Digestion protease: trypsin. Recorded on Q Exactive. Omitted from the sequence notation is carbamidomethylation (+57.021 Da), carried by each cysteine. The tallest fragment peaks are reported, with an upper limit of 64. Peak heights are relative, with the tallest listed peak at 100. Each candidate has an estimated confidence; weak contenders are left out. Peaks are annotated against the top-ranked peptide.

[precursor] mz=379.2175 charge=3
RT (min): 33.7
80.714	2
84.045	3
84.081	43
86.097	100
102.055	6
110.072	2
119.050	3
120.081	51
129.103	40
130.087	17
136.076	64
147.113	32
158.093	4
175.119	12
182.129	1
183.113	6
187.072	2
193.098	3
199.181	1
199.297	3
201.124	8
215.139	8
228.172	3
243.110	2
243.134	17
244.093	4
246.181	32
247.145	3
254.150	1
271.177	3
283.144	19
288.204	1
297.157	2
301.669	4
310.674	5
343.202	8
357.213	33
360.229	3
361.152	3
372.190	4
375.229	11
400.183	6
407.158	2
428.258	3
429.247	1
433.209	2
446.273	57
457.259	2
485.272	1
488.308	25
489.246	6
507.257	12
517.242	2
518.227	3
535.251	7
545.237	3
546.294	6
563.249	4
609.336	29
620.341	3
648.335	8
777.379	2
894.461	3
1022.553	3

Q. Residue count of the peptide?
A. It contains 10 residues.

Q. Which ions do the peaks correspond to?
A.
immonium E-H2O 84.045
immonium K-NH3 84.081
immonium L/I 86.097
immonium E 102.055
y(1)-H2O 129.103
y(1)-NH3 130.087
immonium Y 136.076
y(1) 147.113
int(AD) 187.072
int(LE-CO) 215.139
y(2)-H2O 228.172
int(LE) 243.134
int(ADG) 244.093
y(2) 246.181
y(3)-H2O 357.213
int(KADG) 372.190
int(ADGY) 407.158
b(5) 485.272
y(4) 488.308
a(6) 620.341
b(6) 648.335
y(8) 894.461
y(9) 1022.553

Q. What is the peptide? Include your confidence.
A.
#1 IKADGYLEVK (0.99)